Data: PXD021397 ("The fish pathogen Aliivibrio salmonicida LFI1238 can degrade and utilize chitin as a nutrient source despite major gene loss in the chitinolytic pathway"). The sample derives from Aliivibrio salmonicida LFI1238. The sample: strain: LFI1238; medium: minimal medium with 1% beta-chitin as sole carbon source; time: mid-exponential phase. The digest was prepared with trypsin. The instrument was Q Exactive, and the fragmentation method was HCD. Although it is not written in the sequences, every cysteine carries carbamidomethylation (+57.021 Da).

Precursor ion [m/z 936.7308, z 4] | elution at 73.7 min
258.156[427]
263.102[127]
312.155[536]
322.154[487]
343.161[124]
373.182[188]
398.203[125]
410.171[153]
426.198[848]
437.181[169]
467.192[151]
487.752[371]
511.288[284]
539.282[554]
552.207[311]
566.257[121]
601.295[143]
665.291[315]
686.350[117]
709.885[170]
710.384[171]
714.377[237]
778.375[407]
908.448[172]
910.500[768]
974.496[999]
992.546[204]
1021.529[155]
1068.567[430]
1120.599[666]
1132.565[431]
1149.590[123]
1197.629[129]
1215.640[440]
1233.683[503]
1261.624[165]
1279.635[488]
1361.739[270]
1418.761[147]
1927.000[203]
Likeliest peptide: VLTIDLHAEQIQGFFDVPVDNIFGTPVLLDDM(+15.99)R
P(correct): 90%
Modifications: oxidation on M32; Molecular formula: C170H263N41O52S; Calculated mass: 3742.8916 Da; Precursor error: +0.7 ppm; Intensity explained: 91%; Cleavages seen: 14 of 32; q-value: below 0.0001; Protein: Ribose-phosphate pyrophosphokinase (prs, B6EHH1); Measured neutral mass: 3742.894 Da
Annotation:
y2-64	258.156
internal-FD	263.102
internal-DVP	312.155
y2	322.154
internal-DNI	343.161
y3-64	373.182
internal-FFD	410.171
internal-PVDN	426.198
y3	437.181
internal-GFFD	467.192
y8^2	487.752
internal-PVDNI	539.282
y4	552.207
y5-64	601.295
y5	665.291
internal-PVDNIF	686.350
b13^2	709.885
b13^2 M+1	710.384
y6-64	714.377
y6	778.375
y8-64	910.500
y8	974.496
b9	992.546
y10-64	1068.567
b10	1120.599
y10	1132.565
y11-64	1215.640
b11	1233.683
y11-18	1261.624
y11	1279.635
b12	1361.739
b13	1418.761
b17	1927.000